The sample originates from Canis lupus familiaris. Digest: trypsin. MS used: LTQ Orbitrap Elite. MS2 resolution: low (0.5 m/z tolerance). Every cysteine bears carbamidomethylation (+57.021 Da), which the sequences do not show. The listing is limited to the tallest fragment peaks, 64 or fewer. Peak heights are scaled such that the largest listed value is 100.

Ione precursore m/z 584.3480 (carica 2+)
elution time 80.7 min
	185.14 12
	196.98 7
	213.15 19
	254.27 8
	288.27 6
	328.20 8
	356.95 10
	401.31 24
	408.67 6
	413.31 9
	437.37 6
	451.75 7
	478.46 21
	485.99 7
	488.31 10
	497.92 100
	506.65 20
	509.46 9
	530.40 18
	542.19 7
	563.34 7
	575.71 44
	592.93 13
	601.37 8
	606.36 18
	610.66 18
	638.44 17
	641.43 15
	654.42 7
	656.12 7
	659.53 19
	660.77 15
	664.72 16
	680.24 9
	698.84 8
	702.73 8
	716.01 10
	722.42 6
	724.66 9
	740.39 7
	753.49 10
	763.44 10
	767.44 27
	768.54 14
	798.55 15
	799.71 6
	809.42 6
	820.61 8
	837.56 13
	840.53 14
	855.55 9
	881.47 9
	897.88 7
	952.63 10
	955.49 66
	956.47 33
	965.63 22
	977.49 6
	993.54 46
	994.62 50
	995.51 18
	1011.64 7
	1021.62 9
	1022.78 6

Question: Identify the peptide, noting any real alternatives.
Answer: GVPVREELLR, 99%

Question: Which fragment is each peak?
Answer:
- 254.27: b3
- 288.27: y2
- 401.31: y3
- 506.65: y8(2+)
- 509.46: b5
- 530.40: y4
- 575.71: p-18(2+)
- 638.44: b6
- 641.43: y5-18
- 659.53: y5
- 767.44: b7
- 768.54: b7 13C
- 965.63: a9
- 993.54: b9
- 994.62: y8-17
- 995.51: y8-17 13C
- 1011.64: y8

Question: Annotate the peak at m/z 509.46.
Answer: At m/z 509.46 the ion is b5, which denotes the first 5 residues (GVPVR), charge 1+.

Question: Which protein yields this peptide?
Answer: Na(+)/H(+) exchange regulatory cofactor NHE-RF (NHERF1, A0A8P0SA85), residues 103 to 112; number of other genes with the same peptide: 1.

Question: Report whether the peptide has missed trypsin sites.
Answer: Missed cleavage count: 1; located after R5.

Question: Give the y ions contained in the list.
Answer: y2, y3, y4, y5 and y8.